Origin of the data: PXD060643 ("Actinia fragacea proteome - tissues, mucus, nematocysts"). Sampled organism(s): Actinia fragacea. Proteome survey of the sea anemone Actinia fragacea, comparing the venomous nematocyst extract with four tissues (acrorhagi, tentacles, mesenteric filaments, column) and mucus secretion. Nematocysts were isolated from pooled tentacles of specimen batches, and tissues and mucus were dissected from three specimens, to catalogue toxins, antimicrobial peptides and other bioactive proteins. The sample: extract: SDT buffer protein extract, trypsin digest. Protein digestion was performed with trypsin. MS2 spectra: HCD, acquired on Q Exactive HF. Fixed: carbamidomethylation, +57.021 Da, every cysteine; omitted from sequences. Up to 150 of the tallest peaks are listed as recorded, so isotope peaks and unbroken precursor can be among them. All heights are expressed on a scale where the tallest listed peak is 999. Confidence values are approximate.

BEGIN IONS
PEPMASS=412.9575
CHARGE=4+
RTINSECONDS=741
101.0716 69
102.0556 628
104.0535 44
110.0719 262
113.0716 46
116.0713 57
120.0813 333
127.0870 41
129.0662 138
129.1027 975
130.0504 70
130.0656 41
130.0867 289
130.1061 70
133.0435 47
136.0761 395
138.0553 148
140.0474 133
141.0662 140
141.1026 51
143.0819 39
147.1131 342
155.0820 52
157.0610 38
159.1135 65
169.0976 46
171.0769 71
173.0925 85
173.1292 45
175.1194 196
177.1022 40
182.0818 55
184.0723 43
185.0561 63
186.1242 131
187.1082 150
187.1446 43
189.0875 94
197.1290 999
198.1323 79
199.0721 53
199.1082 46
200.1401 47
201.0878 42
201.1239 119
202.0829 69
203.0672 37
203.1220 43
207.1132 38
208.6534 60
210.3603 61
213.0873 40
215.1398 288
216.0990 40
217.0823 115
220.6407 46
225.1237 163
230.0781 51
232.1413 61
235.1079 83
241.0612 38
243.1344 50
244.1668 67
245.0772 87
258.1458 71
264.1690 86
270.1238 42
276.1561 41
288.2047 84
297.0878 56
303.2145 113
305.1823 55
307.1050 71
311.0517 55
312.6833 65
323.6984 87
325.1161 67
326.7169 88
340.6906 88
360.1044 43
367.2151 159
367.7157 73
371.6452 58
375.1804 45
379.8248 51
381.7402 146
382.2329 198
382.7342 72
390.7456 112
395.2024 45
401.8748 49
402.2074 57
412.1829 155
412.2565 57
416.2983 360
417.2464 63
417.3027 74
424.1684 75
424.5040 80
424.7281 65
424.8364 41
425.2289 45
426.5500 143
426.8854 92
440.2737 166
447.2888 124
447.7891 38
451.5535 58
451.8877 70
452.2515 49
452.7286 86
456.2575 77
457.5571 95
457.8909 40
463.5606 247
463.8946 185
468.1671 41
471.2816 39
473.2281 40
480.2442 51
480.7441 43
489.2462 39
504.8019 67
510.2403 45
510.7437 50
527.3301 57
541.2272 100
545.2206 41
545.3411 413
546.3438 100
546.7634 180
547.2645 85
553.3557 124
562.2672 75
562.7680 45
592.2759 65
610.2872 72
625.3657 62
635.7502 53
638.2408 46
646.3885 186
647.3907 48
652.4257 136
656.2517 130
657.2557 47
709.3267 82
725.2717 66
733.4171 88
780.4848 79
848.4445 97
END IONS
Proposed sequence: ELEGKDEDSTEIRK
Conf.: confident
Modified residues: none
Molecular formula: C67H113N19O29
Monoisotopic mass: 1647.7952 Da
Precursor error: +3.5 ppm
Protein: Major antigen-like (LOC116302483, A0A6P8IMP2)
Measured neutral mass: 1647.801 Da
Residues the ladder does not order: E1-L2, G4-K5
Fragment assignments: 102.06 is a1, 129.10 is y1-H2O, 130.09 is y1-NH3, 147.11 is y1, 200.14 is y3-NH3++, 208.65 is y3++, 215.14 is a2, 225.12 is b2-H2O, 243.13 is b2, 264.17 is y4-H2O++, 303.21 is y2, 323.70 is y5++, 360.10 is internal-DED, 367.22 is y6++, 367.72 is y6++ isotope, 416.30 is y3, 417.30 is y3 isotope, 424.73 is y7++, 425.23 is y7++ isotope, 426.55 is y11+++, 426.89 is y11+++ isotope, 480.24 is y8-H2O++, 480.74 is y8-H2O++ isotope, 489.25 is y8++, 527.33 is y4-H2O, 545.34 is y4, 546.34 is y4 isotope, 546.76 is y9++, 547.26 is y9++ isotope, 646.39 is y5, 647.39 is y5 isotope, 733.42 is y6, 848.44 is y7